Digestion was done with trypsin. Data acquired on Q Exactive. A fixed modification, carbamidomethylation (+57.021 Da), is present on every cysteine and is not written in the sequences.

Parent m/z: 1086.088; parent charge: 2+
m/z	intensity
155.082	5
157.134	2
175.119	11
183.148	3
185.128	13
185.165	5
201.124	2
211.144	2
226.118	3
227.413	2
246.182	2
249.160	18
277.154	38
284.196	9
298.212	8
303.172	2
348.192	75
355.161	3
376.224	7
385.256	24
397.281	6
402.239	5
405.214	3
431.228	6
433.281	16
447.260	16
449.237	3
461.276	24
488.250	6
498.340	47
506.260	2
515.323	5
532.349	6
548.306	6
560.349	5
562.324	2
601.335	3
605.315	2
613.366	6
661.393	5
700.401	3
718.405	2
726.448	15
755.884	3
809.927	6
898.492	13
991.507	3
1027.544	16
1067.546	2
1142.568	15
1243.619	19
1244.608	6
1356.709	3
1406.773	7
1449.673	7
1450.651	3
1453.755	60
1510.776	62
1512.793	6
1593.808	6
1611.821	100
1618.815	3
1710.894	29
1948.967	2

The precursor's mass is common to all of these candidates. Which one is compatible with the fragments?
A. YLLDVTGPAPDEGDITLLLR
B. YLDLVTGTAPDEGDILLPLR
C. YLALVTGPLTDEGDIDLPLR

Choice C, YLALVTGPLTDEGDIDLPLR. Series b and y, matched ions: 4 for A, 4 for B and 20 for C.

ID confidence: high
Ions assigned: 1611.82 is y15, 348.19 is b3, 1510.78 is y14, 1453.76 is y13, 498.34 is y4, 277.15 is b2, 1710.89 is y16, 385.26 is y3, 461.28 is b4, 1243.62 is y11, 249.16 is a2, 1027.54 is y9, 433.28 is a4, 1142.57 is y10, 726.45 is y6, 185.13 is internal LA, 898.49 is y8, 175.12 is y1, 284.20 is internal ALV, 298.21 is internal LAL, 532.35 is a5, 397.28 is internal LALV, 613.37 is y5, 1593.81 is y15-H2O, 155.08 is internal GP, 560.35 is b5, 661.39 is b6, 700.40 is b7-H2O, 183.15 is internal PL-CO, 755.88 is y14 2+, 1356.71 is y12, 201.12 is internal VT, 157.13 is internal LA-CO, 211.14 is internal PL